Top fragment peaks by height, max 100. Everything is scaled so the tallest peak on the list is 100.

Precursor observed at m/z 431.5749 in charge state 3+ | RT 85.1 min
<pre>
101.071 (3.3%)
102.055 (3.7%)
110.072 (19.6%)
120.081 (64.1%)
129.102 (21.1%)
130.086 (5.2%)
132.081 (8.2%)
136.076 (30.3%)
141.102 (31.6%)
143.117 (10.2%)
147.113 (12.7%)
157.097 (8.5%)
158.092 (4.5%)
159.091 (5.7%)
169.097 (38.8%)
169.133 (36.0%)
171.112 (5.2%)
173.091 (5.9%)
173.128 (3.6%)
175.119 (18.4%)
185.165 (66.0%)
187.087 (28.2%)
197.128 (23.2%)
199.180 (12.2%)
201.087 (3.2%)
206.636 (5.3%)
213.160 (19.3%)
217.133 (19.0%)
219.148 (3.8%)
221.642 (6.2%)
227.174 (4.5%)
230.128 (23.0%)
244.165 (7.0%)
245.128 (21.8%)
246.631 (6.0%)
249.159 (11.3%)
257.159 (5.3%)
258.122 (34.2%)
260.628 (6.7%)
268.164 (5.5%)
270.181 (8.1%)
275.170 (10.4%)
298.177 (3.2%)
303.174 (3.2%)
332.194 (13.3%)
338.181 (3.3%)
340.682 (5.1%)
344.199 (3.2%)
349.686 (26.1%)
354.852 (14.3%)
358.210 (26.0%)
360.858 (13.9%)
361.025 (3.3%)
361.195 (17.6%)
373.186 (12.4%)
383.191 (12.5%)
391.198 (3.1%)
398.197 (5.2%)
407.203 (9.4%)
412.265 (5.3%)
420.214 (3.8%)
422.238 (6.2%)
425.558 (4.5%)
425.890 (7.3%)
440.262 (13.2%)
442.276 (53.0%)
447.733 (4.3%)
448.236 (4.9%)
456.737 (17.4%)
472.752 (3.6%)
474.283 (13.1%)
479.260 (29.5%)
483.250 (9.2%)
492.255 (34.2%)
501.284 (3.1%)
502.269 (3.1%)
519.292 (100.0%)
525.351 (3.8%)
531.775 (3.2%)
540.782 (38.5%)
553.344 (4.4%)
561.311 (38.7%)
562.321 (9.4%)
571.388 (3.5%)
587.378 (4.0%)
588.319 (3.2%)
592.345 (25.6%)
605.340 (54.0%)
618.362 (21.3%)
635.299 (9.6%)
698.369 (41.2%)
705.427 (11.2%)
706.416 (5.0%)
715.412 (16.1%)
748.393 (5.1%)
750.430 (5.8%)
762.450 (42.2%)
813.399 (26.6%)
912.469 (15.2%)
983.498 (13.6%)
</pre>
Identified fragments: 110.072 = Imm-H, 158.092 = y1-NH3, 159.091 = Imm-W, 175.119 = y1, 185.165 = a2, 213.160 = b2, 268.164 = internal-PAV, 338.181 = internal-HSI, 340.682 = y5-H2O++, 349.686 = y5++, 360.858 = y9+++, 361.195 = y2, 383.191 = internal-PAVD, 398.197 = y6-H2O++, 407.203 = y6++, 447.733 = y7-H2O++, 448.236 = y7-H2O++ M+1, 456.737 = y7++, 474.283 = y3, 483.250 = y8-H2O++, 492.255 = y8++, 531.775 = y9-H2O++, 540.782 = y9++, 561.311 = y4, 588.319 = y10-H2O++, 698.369 = y5, 813.399 = y6, 912.469 = y7, 983.498 = y8
Possible sequences:
1. VLPAVDHSIWR [near certain, 99%]
Formula: C60H93N17O15; Error: -0.6 ppm; Intensity explained: 32%; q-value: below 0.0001; Taxon: Mus musculus; Precursor neutral mass: 1291.703 Da; Stretches of unproven order: V1-L2
Probably co-isolated: VGLLFGGAK, 2+, precursor 431.26. Ions: 147.113 = y1, 157.097 = b2, 270.181 = b3, 275.170 = y3, 332.194 = y4, 479.260 = y5, 592.345 = y6, 705.427 = y7, 715.412 = b8, 762.450 = y8

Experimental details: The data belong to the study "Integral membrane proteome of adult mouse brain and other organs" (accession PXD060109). Material from Mus musculus was analysed. Experimental condition: genotype: wild type; material: intestine; extract: integral membrane fraction (carbonate-extracted); time: adult. Enzyme used for proteolysis: trypsin.